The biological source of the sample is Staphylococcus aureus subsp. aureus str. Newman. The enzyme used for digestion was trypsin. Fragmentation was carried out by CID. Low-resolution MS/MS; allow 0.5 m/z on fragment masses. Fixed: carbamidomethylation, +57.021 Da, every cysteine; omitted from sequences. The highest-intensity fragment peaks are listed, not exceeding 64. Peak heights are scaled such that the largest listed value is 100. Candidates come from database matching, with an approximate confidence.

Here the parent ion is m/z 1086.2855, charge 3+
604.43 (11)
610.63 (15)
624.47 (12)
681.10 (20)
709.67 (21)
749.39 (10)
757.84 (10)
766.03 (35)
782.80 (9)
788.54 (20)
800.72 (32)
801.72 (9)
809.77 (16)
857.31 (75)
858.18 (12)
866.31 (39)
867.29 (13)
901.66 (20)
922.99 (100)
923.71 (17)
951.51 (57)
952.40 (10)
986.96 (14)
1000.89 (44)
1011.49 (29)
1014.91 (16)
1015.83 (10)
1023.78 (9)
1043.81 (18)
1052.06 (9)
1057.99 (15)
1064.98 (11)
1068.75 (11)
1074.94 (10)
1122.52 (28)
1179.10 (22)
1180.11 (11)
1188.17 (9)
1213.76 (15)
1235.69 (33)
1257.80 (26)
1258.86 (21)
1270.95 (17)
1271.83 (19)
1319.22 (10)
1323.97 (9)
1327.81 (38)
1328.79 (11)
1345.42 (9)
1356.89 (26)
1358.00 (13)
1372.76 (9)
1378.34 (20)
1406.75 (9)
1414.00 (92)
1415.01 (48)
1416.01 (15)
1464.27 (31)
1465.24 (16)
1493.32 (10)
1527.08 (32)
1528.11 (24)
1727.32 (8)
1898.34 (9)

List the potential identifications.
{"DRNLIGLQSHLLGLSLIGVNEILAITGDPSK": "99%"}

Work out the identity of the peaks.
604.43 (y_6), 624.47 (b_11(2+)), 681.10 (b_12(2+)), 709.67 (b_13(2+)), 766.03 (b_14(2+)), 788.54 (y_8), 800.72 (b_15-H2O(2+)), 809.77 (b_15(2+)), 857.31 (b_16-H2O(2+)), 866.31 (b_16(2+)), 901.66 (y_9), 922.99 (b_17(2+)), 951.51 (b_18(2+)), 1000.89 (b_19(2+)), 1057.99 (b_20(2+)), 1122.52 (b_21(2+) or y_22-NH3(2+)), 1179.10 (b_22(2+)), 1235.69 (b_23(2+)), 1257.80 (y_12), 1258.86 (y_12 isotope), 1270.95 (b_24(2+)), 1356.89 (y_13), 1358.00 (y_13 isotope), 1406.75 (b_27(2+)), 1414.00 (y_14), 1415.01 (y_14 isotope), 1464.27 (b_28(2+)), 1527.08 (y_15), 1528.11 (y_15 isotope)

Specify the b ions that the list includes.
b11, b12, b13, b14, b15, b16, b17, b18, b19, b20, b22, b23, b24, b27 and b28.